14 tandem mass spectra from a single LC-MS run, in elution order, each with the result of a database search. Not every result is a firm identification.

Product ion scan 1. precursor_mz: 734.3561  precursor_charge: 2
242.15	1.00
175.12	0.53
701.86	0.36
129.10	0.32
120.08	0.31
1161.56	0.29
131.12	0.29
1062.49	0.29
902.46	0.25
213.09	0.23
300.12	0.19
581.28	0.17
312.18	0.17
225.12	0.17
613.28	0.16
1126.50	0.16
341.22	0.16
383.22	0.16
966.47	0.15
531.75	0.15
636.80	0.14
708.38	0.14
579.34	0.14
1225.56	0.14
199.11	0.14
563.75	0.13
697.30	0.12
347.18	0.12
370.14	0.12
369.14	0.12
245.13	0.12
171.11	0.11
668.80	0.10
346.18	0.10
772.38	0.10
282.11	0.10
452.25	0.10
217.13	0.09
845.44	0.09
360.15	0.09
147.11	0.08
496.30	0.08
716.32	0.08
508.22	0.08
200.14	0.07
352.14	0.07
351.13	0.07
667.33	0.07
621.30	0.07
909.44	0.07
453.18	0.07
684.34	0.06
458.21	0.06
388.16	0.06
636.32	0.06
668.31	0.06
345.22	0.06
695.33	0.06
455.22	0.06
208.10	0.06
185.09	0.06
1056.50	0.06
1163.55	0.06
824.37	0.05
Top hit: LQVC[Carbamidomethyl]GHEM[Oxidation]LAHR with an M+1 precursor 99%
Theoretical neutral mass: 1465.6918 Da | Intensity explained: 58% | Precursor neutral mass: 1466.698 Da (M+1 peak)
Marked peaks: 242.15 is b2 | 175.12 is y1 | 701.86 is precursor-64^2 | 1161.56 is y10-64 | 1062.49 is y9-64 | 902.46 is y8-64 | 581.28 is y10-64^2 | 312.18 is y2 | 225.12 is b2-17 | 613.28 is y10^2 | 1126.50 is y9 | 341.22 is b3 | 383.22 is y3 | 966.47 is y8 | 531.75 is y9-64^2 | 708.38 is y6-64 | 579.34 is y5-64 | 1225.56 is y10 | 563.75 is y9^2 | 668.80 is y11-17^2 | 772.38 is y6 | 845.44 is y7-64 | 496.30 is y4 | 909.44 is y7 | 668.31 is y11-18^2 | 695.33 is b6 | 455.22 is y7^2 | 824.37 is b7

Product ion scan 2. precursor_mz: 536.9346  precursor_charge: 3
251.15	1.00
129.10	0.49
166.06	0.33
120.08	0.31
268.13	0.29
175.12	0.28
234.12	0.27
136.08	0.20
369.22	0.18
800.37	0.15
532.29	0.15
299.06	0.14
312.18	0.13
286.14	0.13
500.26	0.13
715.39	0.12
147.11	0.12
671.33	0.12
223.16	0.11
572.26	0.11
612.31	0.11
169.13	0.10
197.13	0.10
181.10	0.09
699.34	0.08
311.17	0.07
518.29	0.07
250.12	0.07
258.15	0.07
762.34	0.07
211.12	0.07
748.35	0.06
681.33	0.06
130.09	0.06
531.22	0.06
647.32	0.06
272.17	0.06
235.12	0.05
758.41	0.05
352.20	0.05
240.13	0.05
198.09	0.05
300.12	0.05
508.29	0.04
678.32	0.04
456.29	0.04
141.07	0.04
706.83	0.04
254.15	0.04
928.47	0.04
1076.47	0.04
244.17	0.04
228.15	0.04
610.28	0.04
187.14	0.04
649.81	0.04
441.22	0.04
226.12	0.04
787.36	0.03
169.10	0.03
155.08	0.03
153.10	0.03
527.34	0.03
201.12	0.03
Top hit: [Delta:H(2)C(2)]-LGGGPSDAKEVMEHR 75%; or something else 25%
Precursor neutral mass: 1607.782 Da
Marked peaks: 175.12 is y1 | 800.37 is y6 | 312.18 is y2 | 500.26 is y8^2 | 671.33 is y5 | 572.26 is y4 | 169.13 is a2 | 197.13 is b2 | 311.17 is b4 | 300.12 is int. PSD | 678.32 is y12^2 | 706.83 is y13^2 | 254.15 is b3 | 928.47 is y7 | 610.28 is b7 | 649.81 is y11^2 | 441.22 is y3

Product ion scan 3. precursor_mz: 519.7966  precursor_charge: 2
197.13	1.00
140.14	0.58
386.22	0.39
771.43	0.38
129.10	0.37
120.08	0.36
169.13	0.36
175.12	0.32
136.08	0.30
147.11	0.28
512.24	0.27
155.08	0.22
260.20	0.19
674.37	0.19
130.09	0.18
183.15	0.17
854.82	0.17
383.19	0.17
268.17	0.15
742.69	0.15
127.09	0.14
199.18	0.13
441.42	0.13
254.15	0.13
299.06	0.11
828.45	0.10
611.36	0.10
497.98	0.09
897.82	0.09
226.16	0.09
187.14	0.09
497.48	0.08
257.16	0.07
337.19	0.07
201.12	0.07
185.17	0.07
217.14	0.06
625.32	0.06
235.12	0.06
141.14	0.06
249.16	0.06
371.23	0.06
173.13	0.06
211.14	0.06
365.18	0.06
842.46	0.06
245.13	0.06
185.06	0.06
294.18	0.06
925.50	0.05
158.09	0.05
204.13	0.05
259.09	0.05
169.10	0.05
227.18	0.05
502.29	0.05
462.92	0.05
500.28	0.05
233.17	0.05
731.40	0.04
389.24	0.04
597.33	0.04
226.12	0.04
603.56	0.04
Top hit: [Delta:H(2)C(2)]-IGAPGVEEIK 70%; or something else 30%
Precursor neutral mass: 1037.579 Da
Marked peaks: 197.13 is b2 | 386.22 is y7^2 | 771.43 is y7 | 129.10 is y1-18 | 169.13 is a2 | 147.11 is y1 | 512.24 is int. PGVEE | 260.20 is y2 | 674.37 is y6 | 130.09 is y1-17 | 383.19 is int. PGVE | 268.17 is b3 | 254.15 is int. PGV | 625.32 is int. PGVEEI | 371.23 is y3-18 | 842.46 is y8 | 500.28 is y4-18 | 389.24 is y3 | 226.12 is int. GAP

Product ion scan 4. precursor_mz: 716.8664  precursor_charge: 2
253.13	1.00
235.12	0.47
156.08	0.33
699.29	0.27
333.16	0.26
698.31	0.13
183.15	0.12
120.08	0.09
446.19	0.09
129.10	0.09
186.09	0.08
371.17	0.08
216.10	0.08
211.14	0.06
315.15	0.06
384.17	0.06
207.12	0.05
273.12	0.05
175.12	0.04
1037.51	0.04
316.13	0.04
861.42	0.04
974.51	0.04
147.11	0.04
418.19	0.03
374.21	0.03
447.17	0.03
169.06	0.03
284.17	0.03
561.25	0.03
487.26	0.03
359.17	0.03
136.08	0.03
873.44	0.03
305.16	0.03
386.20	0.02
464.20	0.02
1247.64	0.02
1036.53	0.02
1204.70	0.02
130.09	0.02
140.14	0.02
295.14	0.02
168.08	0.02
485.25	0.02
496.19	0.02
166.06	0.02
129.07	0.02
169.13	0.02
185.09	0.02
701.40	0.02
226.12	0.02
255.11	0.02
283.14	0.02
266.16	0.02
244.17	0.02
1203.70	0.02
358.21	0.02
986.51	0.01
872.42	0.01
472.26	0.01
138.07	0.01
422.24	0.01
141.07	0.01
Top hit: GQPIYIQ[Deamidated]FSNHK 75%; or something else 25%
Precursor neutral mass: 1431.718 Da
Marked peaks: 120.08 is imm(F) | 129.10 is y1-18 | 186.09 is b2 | 1037.51 is y8 | 147.11 is y1 | 169.06 is b2-17 | 284.17 is y2 | 136.08 is imm(Y) | 1247.64 is y10 | 130.09 is y1-17 | 168.08 is b2-18 | 485.25 is y4 | 283.14 is b3 | 266.16 is y2-18

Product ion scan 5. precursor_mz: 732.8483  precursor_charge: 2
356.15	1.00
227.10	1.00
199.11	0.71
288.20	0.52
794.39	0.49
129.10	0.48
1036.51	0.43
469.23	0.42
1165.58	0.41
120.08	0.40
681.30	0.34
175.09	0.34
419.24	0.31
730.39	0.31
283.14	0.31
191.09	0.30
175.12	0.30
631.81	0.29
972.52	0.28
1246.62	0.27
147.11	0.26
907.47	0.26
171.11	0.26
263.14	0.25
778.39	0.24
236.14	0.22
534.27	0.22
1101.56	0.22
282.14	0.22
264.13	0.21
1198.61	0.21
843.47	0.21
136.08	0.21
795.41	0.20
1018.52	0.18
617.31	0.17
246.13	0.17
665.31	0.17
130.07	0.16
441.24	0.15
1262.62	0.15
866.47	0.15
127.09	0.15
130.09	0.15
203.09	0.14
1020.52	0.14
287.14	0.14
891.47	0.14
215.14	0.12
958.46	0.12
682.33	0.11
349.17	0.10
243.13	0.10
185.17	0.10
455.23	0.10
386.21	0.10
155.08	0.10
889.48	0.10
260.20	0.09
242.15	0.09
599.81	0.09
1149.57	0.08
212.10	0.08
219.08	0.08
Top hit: MAPEEIIM[Oxidation]DRPF 90%; or M[Oxidation]APEEIIMDRPF 10%
Too few site-determining ions to place the modification firmly.
Theoretical neutral mass: 1463.6789 Da | Intensity explained: 41% | Precursor neutral mass: 1463.682 Da
Marked peaks, assuming the first: 356.15 is int. PEE | 794.39 is y6 | 1036.51 is y8 | 469.23 is int. PEEI | 120.08 is imm(F) | 681.30 is y5 | 175.09 is a2 | 419.24 is y3 | 730.39 is y6-64 | 631.81 is y10^2 | 972.52 is y8-64 | 907.47 is y7 | 263.14 is y2 | 534.27 is y4 | 1101.56 is y9-64 | 1198.61 is y10-64 | 843.47 is y7-64 | 617.31 is y5-64 | 1262.62 is y10 | 203.09 is b2 | 599.81 is y10-64^2

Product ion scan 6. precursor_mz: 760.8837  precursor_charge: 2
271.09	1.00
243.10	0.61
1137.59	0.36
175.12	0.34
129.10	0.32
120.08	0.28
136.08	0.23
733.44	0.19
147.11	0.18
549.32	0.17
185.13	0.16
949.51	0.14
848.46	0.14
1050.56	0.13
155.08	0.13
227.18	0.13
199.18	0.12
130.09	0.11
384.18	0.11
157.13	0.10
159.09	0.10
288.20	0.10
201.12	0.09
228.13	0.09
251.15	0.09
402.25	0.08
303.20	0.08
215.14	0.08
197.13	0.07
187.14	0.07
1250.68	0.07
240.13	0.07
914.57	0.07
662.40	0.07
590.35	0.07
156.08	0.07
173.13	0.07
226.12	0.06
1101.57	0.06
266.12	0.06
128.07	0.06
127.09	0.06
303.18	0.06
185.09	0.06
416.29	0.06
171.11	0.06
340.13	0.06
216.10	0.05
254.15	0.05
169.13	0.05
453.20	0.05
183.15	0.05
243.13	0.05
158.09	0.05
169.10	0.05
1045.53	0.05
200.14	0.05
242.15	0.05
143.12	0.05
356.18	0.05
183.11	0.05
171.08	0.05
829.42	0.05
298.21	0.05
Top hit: [Delta:H(2)C(2)]-DEISTTDAIFVQR 85%; or something else 15%
Theoretical neutral mass: 1519.7518 Da | Intensity explained: 59% | Precursor neutral mass: 1519.753 Da
Marked peaks: 271.09 is b2 | 243.10 is a2 | 1137.59 is y10 | 175.12 is y1 | 120.08 is imm(F) | 733.44 is y6 | 549.32 is y4 | 185.13 is int. AI | 949.51 is y8 | 848.46 is y7 | 1050.56 is y9 | 384.18 is b3 | 157.13 is int. AI-28 | 201.12 is int. IS | 228.13 is int. VQ | 402.25 is y3 | 1250.68 is y11 | 662.40 is y5 | 173.13 is int. IS-28 | 303.18 is y2 | 453.20 is b4-18 | 158.09 is y1-17 | 200.14 is int. VQ-28 | 356.18 is a3 | 183.11 is int. IS-18

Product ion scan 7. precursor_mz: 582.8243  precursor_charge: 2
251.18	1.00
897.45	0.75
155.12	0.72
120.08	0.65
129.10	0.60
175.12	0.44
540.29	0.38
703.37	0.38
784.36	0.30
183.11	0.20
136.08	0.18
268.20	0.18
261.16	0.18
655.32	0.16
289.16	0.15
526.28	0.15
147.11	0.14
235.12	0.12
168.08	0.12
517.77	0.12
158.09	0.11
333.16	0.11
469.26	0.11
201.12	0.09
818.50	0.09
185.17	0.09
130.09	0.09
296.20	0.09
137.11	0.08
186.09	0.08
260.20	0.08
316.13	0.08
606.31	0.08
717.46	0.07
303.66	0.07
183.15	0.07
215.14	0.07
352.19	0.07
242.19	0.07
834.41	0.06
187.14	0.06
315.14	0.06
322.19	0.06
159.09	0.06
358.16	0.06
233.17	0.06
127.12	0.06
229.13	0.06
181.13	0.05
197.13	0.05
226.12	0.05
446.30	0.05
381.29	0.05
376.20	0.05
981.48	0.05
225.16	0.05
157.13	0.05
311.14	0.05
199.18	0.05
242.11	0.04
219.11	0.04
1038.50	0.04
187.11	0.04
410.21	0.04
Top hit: [Delta:H(2)C(2)]-LKLEDFFAR 65%; or something else 35%
Precursor neutral mass: 1163.634 Da
Marked peaks: 251.18 is b2-17 | 897.45 is y7 | 120.08 is imm(F) | 175.12 is y1 | 540.29 is y4 | 784.36 is y6 | 268.20 is b2 | 655.32 is y5 | 158.09 is y1-17 | 242.19 is int. KL | 358.16 is int. LED | 229.13 is y2-17 | 381.29 is b3 | 376.20 is y3-17 | 219.11 is int. FA

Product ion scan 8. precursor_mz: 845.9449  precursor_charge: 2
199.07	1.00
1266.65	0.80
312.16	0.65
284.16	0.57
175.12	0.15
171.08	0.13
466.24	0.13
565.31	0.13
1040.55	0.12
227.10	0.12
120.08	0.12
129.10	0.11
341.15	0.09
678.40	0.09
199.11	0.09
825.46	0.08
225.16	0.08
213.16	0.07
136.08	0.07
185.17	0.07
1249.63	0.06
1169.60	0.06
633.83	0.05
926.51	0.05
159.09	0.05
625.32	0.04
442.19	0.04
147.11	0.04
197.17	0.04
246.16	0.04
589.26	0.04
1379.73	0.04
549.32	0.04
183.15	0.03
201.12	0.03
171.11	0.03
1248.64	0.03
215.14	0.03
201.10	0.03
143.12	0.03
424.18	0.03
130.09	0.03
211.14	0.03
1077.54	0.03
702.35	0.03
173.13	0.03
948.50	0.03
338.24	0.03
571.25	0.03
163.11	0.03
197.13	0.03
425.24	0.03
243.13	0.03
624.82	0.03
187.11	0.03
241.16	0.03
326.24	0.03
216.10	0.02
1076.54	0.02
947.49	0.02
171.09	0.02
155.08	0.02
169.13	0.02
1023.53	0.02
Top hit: [Delta:H(2)C(2)]-DGLLPENTFIVGYAR 85%; or something else 15%
Theoretical neutral mass: 1689.8726 Da | Intensity explained: 85% | Precursor neutral mass: 1689.875 Da
Marked peaks: 199.07 is b2 | 1266.65 is y11 | 312.16 is b3 | 284.16 is a3 | 175.12 is y1 | 171.08 is a2 | 466.24 is y4 | 565.31 is y5 | 1040.55 is y9 | 227.10 is int. PE | 120.08 is imm(F) | 341.15 is int. PEN | 678.40 is y6 | 199.11 is int. PE-28 | 825.46 is y7 | 213.16 is int. IV | 136.08 is imm(Y) | 185.17 is int. IV-28 | 1249.63 is y11-17 | 1169.60 is y10 | 633.83 is y11^2 | 926.51 is y8 | 625.32 is y11-17^2 | 442.19 is int. PENT | 246.16 is y2 | 589.26 is int. PENTF | 1379.73 is y12 | 183.15 is int. LP-28 | 171.11 is int. GL | 1248.64 is y11-18 | 143.12 is int. GL-28 | 211.14 is int. LP | 702.35 is int. PENTFI | 425.24 is b4 | 624.82 is y11-18^2 | 216.10 is int. NT | 1023.53 is y9-17

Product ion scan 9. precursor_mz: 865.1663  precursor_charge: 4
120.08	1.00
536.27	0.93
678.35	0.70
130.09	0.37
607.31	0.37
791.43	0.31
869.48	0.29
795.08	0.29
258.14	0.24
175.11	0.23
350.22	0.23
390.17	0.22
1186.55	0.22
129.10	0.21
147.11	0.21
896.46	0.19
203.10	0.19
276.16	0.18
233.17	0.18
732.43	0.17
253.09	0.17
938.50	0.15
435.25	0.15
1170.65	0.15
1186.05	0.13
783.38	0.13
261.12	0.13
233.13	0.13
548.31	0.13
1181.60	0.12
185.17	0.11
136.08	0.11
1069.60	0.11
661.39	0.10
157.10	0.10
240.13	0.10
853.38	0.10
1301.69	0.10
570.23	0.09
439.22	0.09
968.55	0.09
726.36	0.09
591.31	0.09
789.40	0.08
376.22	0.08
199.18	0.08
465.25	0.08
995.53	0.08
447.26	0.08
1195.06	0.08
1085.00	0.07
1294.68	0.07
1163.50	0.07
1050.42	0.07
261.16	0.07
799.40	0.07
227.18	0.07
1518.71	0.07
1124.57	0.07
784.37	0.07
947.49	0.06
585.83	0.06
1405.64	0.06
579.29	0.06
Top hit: TTPDGHYYDILELPYHGDTLSMFIAAPYEK 90%
Theoretical neutral mass: 3456.6224 Da | Intensity explained: 65% | Precursor neutral mass: 3456.636 Da
Marked peaks: 120.08 is imm(F) | 536.27 is y4 | 678.35 is y6 | 130.09 is y1-17 | 607.31 is y5 | 791.43 is y7 | 258.14 is y2-18 | 175.11 is a2 | 390.17 is int. PYE | 1186.55 is b21-18^2 isotope | 129.10 is y1-18 | 147.11 is y1 | 203.10 is b2 | 276.16 is y2 | 233.17 is int. FI-28 | 938.50 is y8 | 1186.05 is b21-18^2 | 261.12 is int. PY | 233.13 is int. PY-28 | 136.08 is imm(Y) | 240.13 is int. AAP | 570.23 is int. PDGHY | 439.22 is y3 | 199.18 is int. IL-28 | 1195.06 is b21^2 | 1163.50 is b10 | 1050.42 is b9 | 261.16 is int. FI | 227.18 is int. IL | 1518.71 is b13 | 1405.64 is b12

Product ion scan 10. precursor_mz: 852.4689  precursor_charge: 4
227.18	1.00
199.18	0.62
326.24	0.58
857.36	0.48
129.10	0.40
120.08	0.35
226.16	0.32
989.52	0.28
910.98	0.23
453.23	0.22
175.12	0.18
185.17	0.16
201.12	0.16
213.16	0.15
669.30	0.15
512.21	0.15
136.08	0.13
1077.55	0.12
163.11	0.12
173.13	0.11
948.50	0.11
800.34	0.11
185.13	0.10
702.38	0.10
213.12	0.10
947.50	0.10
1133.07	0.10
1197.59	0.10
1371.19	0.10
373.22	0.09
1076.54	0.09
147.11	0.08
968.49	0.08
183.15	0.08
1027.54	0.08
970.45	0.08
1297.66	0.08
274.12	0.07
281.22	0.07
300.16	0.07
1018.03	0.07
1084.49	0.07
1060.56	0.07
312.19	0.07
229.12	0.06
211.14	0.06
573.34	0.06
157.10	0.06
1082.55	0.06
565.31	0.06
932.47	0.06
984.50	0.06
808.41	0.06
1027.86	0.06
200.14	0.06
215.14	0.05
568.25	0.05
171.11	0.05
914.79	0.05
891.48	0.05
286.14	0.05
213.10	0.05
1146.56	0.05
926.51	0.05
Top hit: LLVLPKFSLETEVDLRKPLENLGMTDMFR with an M+2 precursor 99%
Theoretical neutral mass: 3403.8248 Da | Intensity explained: 71% | Precursor neutral mass: 3405.846 Da (M+2 peak)
Marked peaks: 227.18 is b2 | 199.18 is a2 | 326.24 is b3 | 857.36 is y7 | 120.08 is imm(F) | 226.16 is int. PK | 989.52 is y25^3 | 910.98 is y15^2 | 453.23 is y3 | 175.12 is y1 | 185.17 is int. LV-28 | 201.12 is int. SL | 213.16 is int. LV | 669.30 is y5 | 173.13 is int. SL-28 | 800.34 is y6 | 702.38 is int. PKFSLE | 1133.07 is y19^2 | 1197.59 is y20^2 | 1371.19 is y23^2 | 373.22 is int. PKF | 968.49 is y16^2 | 183.15 is int. LP-28 | 970.45 is y8 | 1297.66 is y22^2 | 1018.03 is y17^2 | 1084.49 is y9 | 229.12 is int. EV | 211.14 is int. LP | 573.34 is int. PKFSL | 1082.55 is y18^2 | 568.25 is y4 | 171.11 is int. LG

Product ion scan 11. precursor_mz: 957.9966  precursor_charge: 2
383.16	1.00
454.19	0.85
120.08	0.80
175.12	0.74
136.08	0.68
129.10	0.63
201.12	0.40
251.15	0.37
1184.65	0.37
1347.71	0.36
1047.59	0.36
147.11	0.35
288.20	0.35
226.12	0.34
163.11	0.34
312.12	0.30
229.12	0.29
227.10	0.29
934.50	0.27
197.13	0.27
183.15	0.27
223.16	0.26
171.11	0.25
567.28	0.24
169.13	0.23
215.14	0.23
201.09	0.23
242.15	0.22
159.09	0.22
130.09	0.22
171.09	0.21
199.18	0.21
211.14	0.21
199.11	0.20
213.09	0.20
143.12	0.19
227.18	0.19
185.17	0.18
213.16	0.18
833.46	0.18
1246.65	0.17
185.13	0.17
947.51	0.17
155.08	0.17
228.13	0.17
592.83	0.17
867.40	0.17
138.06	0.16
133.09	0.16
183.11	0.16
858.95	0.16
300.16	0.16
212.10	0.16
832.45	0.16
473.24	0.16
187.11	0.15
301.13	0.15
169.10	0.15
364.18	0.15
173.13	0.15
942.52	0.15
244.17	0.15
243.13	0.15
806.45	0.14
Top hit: DPRQARQQ[Deamidated]QFLEELR 20%; or DPRQ[Deamidated]ARQQQFLEELR 15%; or DPRQARQ[Deamidated]QQFLEELR 10%; or DPRQARQQQFLEELR with an M+1 precursor 5%; or something else 50%
The 1 Da shift has two readings: isotope or deamidation.
Precursor neutral mass: 1913.979 Da
Marked peaks, assuming the first: 120.08 is imm(F) | 175.12 is y1 | 1347.71 is y10 | 288.20 is y2 | 934.50 is y7 | 213.09 is b2 | 806.45 is y6

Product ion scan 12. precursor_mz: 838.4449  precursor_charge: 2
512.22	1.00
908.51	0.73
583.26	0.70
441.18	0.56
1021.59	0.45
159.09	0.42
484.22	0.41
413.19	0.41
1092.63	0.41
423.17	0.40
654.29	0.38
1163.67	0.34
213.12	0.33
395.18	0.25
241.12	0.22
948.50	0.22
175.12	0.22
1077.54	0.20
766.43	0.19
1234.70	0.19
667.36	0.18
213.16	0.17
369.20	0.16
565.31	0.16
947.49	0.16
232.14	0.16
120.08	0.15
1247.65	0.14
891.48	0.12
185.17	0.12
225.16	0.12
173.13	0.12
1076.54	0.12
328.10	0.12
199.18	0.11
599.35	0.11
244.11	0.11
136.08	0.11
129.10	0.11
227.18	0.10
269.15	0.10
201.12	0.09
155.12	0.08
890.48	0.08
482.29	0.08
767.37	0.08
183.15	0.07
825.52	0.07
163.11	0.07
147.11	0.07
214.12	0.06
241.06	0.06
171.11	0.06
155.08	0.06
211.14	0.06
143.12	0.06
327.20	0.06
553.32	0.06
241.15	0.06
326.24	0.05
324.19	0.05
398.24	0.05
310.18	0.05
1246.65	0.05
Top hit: ALGDQLEGHSRNHLK with an M+1 precursor 50%; or something else 50%
Precursor neutral mass: 1674.875 Da (M+1 peak)
Marked peaks: 948.50 is y8 | 1077.54 is y9 | 891.48 is y7 | 129.10 is y1-18 | 767.37 is b8-17 | 147.11 is y1

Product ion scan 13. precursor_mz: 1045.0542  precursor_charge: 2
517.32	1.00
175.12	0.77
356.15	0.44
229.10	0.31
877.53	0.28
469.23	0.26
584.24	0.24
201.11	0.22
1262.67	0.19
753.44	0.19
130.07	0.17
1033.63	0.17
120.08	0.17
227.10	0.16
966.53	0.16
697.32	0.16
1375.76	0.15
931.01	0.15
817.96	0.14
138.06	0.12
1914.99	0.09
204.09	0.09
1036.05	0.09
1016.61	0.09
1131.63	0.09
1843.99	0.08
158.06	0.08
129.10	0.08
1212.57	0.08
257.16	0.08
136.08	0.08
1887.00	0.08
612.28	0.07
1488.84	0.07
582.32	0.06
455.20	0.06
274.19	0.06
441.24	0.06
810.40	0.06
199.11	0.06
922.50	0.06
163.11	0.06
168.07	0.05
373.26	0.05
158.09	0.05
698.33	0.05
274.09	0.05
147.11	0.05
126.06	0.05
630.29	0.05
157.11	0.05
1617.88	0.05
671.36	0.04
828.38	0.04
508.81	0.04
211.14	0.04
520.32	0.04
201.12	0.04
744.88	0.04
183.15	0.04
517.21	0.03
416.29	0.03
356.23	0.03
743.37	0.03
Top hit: [Delta:H(2)C(2)]-MAPEEIIMDRPFLFVVR 90%
Theoretical neutral mass: 2088.0900 Da | Intensity explained: 85% | Precursor neutral mass: 2088.094 Da
Marked peaks: 517.32 is y8^2 | 175.12 is y1 | 356.15 is int. PEE | 229.10 is b2 | 877.53 is y7 | 469.23 is int. PEEI | 584.24 is b5 | 201.11 is a2 | 1262.67 is y10-17 | 753.44 is y12^2 | 130.07 is a1 | 1033.63 is y8 | 120.08 is imm(F) | 227.10 is int. PE | 966.53 is y16^2 | 697.32 is b6 | 1375.76 is y11-17 | 931.01 is y15^2 | 817.96 is y13^2 | 1914.99 is b16 | 1036.05 is precursor-18^2 | 1016.61 is y8-17 | 1131.63 is y9-17 | 1843.99 is y15-17 | 158.06 is b1 | 1212.57 is b10 | 257.16 is y2-17 | 1887.00 is a16 | 1488.84 is y12-17 | 582.32 is int. PEEII | 455.20 is b4 | 274.19 is y2 | 810.40 is b7 | 199.11 is int. PE-28 | 922.50 is y15-17^2 | 373.26 is y3 | 158.09 is y1-17 | 157.11 is y1-18 | 1617.88 is y13-17 | 508.81 is y8-17^2 | 520.32 is y4 | 356.23 is y3-17

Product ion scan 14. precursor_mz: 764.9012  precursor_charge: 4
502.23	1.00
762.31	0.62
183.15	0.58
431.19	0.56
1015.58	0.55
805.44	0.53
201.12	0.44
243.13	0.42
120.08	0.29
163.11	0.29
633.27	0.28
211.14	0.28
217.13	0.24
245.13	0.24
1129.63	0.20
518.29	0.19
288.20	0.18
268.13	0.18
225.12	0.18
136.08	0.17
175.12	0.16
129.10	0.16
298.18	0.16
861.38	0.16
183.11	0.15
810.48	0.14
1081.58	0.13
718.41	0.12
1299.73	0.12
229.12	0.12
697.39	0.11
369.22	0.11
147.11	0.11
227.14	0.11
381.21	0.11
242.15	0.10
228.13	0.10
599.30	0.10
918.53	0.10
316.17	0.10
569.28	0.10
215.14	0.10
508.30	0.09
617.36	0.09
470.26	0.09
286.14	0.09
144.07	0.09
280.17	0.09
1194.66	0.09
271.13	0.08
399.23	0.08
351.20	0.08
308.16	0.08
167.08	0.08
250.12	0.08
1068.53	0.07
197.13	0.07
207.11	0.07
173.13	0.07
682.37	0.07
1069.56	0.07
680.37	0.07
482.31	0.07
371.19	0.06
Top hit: [Delta:H(2)C(2)]-AFADAMEVIPSTLAENAGLNPISTVTELR 90%
Theoretical neutral mass: 3055.5536 Da | Intensity explained: 78% | Precursor neutral mass: 3055.576 Da
Marked peaks: 502.23 is b5 | 762.31 is b7 | 183.15 is int. IP-28 | 431.19 is b4 | 1015.58 is y9 | 805.44 is y7 | 201.12 is int. IS | 243.13 is int. EL | 120.08 is imm(F) | 633.27 is b6 | 211.14 is int. IP | 217.13 is a2 | 245.13 is b2 | 1129.63 is y10 | 518.29 is y4 | 288.20 is y2 | 268.13 is int. PST-18 | 225.12 is int. EL-18 | 175.12 is y1 | 298.18 is int. IPS | 861.38 is b8 | 183.11 is int. IS-18 | 718.41 is y6 | 1299.73 is y12 | 229.12 is int. EV | 242.15 is int. AGL | 228.13 is int. LN | 599.30 is int. PSTLAE | 918.53 is y8 | 316.17 is b3 | 215.14 is int. TL | 508.30 is y9^2 | 617.36 is y5 | 470.26 is int. PSTLA | 286.14 is int. PST | 280.17 is int. IPS-18 | 399.23 is int. IPST | 197.13 is int. TL-18 | 173.13 is int. IS-28

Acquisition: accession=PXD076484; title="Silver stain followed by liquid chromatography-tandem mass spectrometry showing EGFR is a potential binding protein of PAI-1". Taxonomy: Homo sapiens. Anti-Flag affinity gel immunoprecipitation from Panc-1 lysates, Flag-peptide elution, gel electrophoresis with silver stain, LC-MS/MS on Q Exactive Plus. Conditions of this sample: strain: Panc-1; material: pancreatic ductal adenocarcinoma cells; treatment: pull-down with bait Flag-PAI-1; extract: anti-Flag immunoprecipitate. Digestion enzyme: trypsin. Spectra were acquired by HCD fragmentation; the instrument was Q Exactive Plus.